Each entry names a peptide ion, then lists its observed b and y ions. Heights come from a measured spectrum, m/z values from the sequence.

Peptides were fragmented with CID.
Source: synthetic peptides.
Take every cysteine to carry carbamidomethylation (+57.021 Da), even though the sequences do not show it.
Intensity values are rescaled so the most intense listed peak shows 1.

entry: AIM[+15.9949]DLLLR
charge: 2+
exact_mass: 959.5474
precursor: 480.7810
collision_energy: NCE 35
mz_array: [175.119,185.128,288.203,332.164,388.720,401.287,445.262,447.191,514.371,560.275,629.398,673.359,776.433,786.443]
intensity_array: [0.100,0.210,0.250,0.230,0.750,0.470,0.200,0.090,0.110,0.150,0.520,0.160,1.000,0.100]
annotation: ["y1","b2","y2","b3","y6++","y3","y7++","b4","y4","b5","y5","b6","y6","b7"]

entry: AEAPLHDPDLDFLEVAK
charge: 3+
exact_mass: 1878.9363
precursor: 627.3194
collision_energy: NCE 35
mz_array: [201.087,272.124,317.218,353.710,446.261,467.766,473.717,530.259,559.345,573.806,587.772,619.320,661.307,699.849,706.413,717.849,734.347,782.370,804.917,821.440,831.400,840.436,867.423,904.957,934.524,946.427,1059.510,1146.604]
intensity_array: [0.090,0.050,0.010,0.030,0.060,0.030,0.040,0.180,0.100,0.130,0.180,0.020,0.090,0.010,0.130,0.040,0.050,0.030,0.620,0.170,0.070,1.000,0.030,0.020,0.030,0.040,0.010,0.010]
annotation: ["b2","b3","y3","y6++","y4","y8++","b9++","b10++","y5","y10++","b11++","b6","b12++","y12++","y6","b13++","b7","b14++","y14++","y7","b8","y15++","b16++","y16++","y8","b9","b10","y10"]

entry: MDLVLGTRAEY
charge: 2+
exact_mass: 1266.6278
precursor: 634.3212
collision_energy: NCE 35
mz_array: [182.081,247.075,311.124,348.669,360.159,382.161,443.744,459.227,479.263,511.287,538.262,543.784,568.801,572.311,639.310,696.331,730.380,809.415,886.482,908.484,957.519,1021.568,1086.561,1136.595]
intensity_array: [0.040,0.110,0.050,0.010,0.360,0.040,0.060,0.350,0.080,0.030,0.130,0.930,0.030,0.450,0.060,1.000,0.050,0.810,0.150,0.120,0.210,0.050,0.330,0.010]
annotation: ["y1","b2","y2","y6++","b3","y3","b8++","b4","b9++","y9++","y4","b10++","y10++","b5","y5","y6","b7","y7","b8","y8","b9","y9","b10","y10"]

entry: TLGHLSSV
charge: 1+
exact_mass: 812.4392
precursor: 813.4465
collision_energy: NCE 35
mz_array: [405.234,409.219,522.303,542.293,599.315,609.336,696.367,712.399]
intensity_array: [0.030,0.260,1.000,0.120,0.370,0.600,0.530,0.030]
annotation: ["y4","b4","b5","y5","y6","b6","b7","y7"]

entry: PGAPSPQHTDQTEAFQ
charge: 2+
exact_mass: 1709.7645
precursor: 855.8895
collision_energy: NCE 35
mz_array: [294.145,365.182,410.203,494.225,538.736,558.757,595.272,609.281,635.315,651.291,673.802,694.807,709.321,723.331,743.334,772.374,778.852,782.855,807.363,838.358,873.421,939.405,988.448,1076.464,1116.507,1217.555,1301.576,1346.597,1417.634,1485.661,1564.703]
intensity_array: [0.110,0.020,0.080,0.040,0.110,0.030,0.040,0.180,0.100,0.030,0.300,0.020,0.820,0.150,0.220,0.140,0.060,1.000,0.030,0.390,0.060,0.030,0.180,0.100,0.120,0.070,0.130,0.160,0.200,0.010,0.060]
annotation: ["y2","y3","b5","y4","y9++","b11++","y5","b12++","b7","y11++","b13++","y12++","b14++","y6","y13++","b8","y14++","b15++","y15++","y7","b9","y8","b10","y9","b11","b12","y11","b13","b14","y13","b15"]

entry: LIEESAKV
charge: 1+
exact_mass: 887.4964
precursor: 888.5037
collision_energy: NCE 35
mz_array: [317.218,356.218,404.250,485.261,533.293,572.293,643.330,662.336,771.425,775.420]
intensity_array: [0.090,0.150,0.380,0.350,0.430,0.250,1.000,0.500,0.430,0.070]
annotation: ["y3","b3","y4","b4","y5","b5","b6","y6","b7","y7"]